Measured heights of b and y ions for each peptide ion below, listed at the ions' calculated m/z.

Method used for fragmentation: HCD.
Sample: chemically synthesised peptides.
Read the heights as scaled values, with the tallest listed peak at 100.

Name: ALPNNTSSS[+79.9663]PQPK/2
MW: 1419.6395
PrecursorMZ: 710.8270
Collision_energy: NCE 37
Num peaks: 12
147.113 17 y1+
185.128 7 b2+
244.166 100 y2+
372.224 3 y3+
469.277 61 y4+
618.766 8 y11++
636.275 4 y5+
723.307 6 y6+
810.339 13 y7+
911.387 12 y8+
1025.430 15 y9+
1139.473 11 y10+

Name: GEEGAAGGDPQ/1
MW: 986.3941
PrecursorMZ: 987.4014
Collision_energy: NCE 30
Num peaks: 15
147.076 6 y1+
187.071 7 b2+
244.129 100 y2+
316.114 6 b3+
359.156 8 y3+
373.135 2 b4+
416.178 6 y4+
444.173 9 b5+
473.199 7 y5+
515.210 10 b6+
544.236 10 y6+
572.231 3 b7+
615.273 2 y7+
629.253 4 b8+
744.279 13 b9+

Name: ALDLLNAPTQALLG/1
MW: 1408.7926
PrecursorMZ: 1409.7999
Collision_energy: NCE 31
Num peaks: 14
185.128 6 b2+
300.155 41 b3+
413.239 50 b4+
501.303 7 y5+
526.324 21 b5+
640.366 23 b6+
699.404 75 y7+
711.404 100 b7+
770.441 22 y8+
808.456 5 b8+
909.504 6 b9+
1037.563 15 b10+
1108.600 31 b11+
1221.684 12 b12+

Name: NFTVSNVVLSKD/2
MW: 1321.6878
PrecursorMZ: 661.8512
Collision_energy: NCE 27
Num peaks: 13
134.045 23 y1+
262.119 56 b2+
349.172 32 y3+
363.166 24 b3+
462.256 30 y4+
561.324 19 y5+
595.332 9 b11++
762.378 19 b7+
774.436 14 y7+
861.468 91 y8+
960.536 51 y9+
974.531 20 b9+
1061.584 100 y10+

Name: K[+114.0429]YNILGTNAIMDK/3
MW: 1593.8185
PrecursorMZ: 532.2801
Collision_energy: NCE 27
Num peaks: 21
136.074 7 imm Y
147.113 9 y1+
262.140 8 y2+
373.713 1 b5++
393.180 17 y3+
406.208 6 b2+
425.210 4 y8++
481.752 2 y9++
506.264 16 y4+
520.251 31 b3+
545.288 2 b9++
577.301 15 y5+
601.830 3 b10++
633.336 100 b4+
691.344 20 y6+
746.420 11 b5+
792.392 10 y7+
803.441 10 b6+
849.413 74 y8+
904.489 2 b7+
962.498 10 y9+

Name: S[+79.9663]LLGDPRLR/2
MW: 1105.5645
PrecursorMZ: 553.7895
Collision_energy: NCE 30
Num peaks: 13
175.119 4 y1+
271.182 100 y4++
281.090 1 b2+
288.203 1 y2+
328.696 1 y5++
357.206 6 y6++
394.174 2 b3+
413.748 11 y7++
470.290 13 y8++
541.357 22 y4+
566.222 2 b5+
713.405 4 y6+
826.489 1 y7+

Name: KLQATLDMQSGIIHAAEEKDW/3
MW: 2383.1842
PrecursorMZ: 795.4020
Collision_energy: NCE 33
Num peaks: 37
205.097 77 y1+
242.186 38 b2+
320.124 100 y2+
370.245 50 b3+
385.724 4 b7++
441.282 27 b4+
448.219 62 y3+
451.244 4 b8++
493.222 54 y8++
515.273 4 b9++
542.330 19 b5+
558.790 8 b10++
577.262 23 y4+
587.300 4 b11++
634.817 4 y11++
655.414 19 b6+
678.333 8 y12++
706.304 15 y5+
768.914 15 b14++
770.441 77 b7+
777.341 31 y6+
804.432 12 b15++
807.883 8 y14++
839.951 8 b16++
848.378 35 y7+
865.396 8 y15++
901.481 23 b8+
904.472 12 b17++
968.993 8 b18++
972.462 4 y17++
985.437 50 y8+
1029.540 12 b9+
1098.521 15 y9+
1116.572 4 b10+
1173.593 23 b11+
1268.627 8 y11+
1286.677 12 b12+

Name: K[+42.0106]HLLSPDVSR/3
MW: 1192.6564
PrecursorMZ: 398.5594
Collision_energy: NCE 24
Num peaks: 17
175.119 4 y1+
181.113 1 y3++
262.151 16 y2+
267.674 1 b4++
287.153 100 y5++
308.172 25 b2+
311.190 17 b5++
330.669 7 y6++
359.716 2 b6++
361.219 37 y3+
421.256 28 b3+
476.246 54 y4+
534.340 23 b4+
573.299 54 y5+
621.372 29 b5+
660.331 4 y6+
833.452 4 b7+

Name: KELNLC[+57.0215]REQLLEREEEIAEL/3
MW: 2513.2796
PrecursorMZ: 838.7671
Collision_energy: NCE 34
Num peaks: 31
132.102 56 y1+
258.145 12 b2+
261.145 9 y2+
332.182 4 y3+
371.229 9 b3+
457.747 1 b7++
485.272 2 b4+
522.269 4 b8++
586.298 7 b9++
598.356 1 b5+
642.840 6 b10++
699.382 4 b11++
763.903 4 b12++
841.954 8 b13++
878.957 2 y14++
906.475 7 b14++
958.973 7 y15++
970.997 16 b15++
988.495 4 y8+
1015.515 11 y16++
1035.518 100 b16++
1043.530 4 b8+
1072.536 24 y17++
1092.060 33 b17++
1117.537 4 y9+
1127.578 33 b18++
1129.078 43 y18++
1171.589 2 b9+
1192.100 21 b19++
1193.600 29 y19++
1230.621 3 y10+